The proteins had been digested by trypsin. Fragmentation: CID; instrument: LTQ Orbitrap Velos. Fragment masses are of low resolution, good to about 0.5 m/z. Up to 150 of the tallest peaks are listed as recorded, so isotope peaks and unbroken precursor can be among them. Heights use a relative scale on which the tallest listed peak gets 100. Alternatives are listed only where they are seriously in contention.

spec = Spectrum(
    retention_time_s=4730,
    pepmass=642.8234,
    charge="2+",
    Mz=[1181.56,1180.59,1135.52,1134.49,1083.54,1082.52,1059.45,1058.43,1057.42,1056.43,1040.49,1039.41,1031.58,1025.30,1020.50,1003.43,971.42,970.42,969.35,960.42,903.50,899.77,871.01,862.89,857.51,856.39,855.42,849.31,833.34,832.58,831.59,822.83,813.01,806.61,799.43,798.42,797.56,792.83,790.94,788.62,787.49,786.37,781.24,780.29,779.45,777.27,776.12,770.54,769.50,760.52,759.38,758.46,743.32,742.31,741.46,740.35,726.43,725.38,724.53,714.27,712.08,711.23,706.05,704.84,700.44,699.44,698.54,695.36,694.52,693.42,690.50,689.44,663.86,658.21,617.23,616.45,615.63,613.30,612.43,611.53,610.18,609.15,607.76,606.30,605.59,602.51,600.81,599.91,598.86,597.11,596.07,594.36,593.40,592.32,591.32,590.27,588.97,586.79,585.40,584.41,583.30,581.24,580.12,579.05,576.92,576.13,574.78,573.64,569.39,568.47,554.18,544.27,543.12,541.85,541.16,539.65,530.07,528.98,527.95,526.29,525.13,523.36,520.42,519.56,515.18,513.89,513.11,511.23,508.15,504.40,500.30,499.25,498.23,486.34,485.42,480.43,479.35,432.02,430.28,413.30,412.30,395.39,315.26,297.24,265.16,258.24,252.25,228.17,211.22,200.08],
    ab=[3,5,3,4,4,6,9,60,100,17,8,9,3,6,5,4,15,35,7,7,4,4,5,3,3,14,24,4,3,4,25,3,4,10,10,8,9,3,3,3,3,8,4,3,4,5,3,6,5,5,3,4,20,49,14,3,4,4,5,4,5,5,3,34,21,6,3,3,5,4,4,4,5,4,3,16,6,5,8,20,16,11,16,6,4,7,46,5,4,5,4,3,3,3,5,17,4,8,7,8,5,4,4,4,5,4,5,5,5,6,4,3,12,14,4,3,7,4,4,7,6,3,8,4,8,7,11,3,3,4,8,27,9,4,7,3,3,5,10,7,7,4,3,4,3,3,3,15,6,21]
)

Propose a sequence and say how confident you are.
#1 NLSDIDQSFNK[Label:2H(4)] - 0.99

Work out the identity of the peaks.
265.16 = y2; 412.30 = y3; 499.25 = y4; 742.31 = y6; 855.42 = y7; 970.42 = y8; 1057.42 = y9; 228.17 = b2; 430.28 = b4; 543.12 = b5; 658.21 = b6; 786.37 = b7; 1020.50 = b9; 1134.49 = b10; 610.18 = y5-NH3; 1039.41 = y9-H2O; 1003.43 = b9-NH3; 200.08 = a2; 500.30 = y4 isotope; 544.27 = b5 isotope; 743.32 = y6 isotope; 787.49 = b7 isotope; 856.39 = y7 isotope; 971.42 = y8 isotope; 1058.43 = y9 isotope; 1135.52 = b10 isotope

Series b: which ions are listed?
b2, b4, b5, b6, b7, b9 and b10.

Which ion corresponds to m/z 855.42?
m/z 855.42 is assigned as y7, that is, the last 7 residues (IDQSFNK), charge 1+.

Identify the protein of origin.
Serine-protein kinase ATM (ATM, Q13315), residues 2994 to 3004.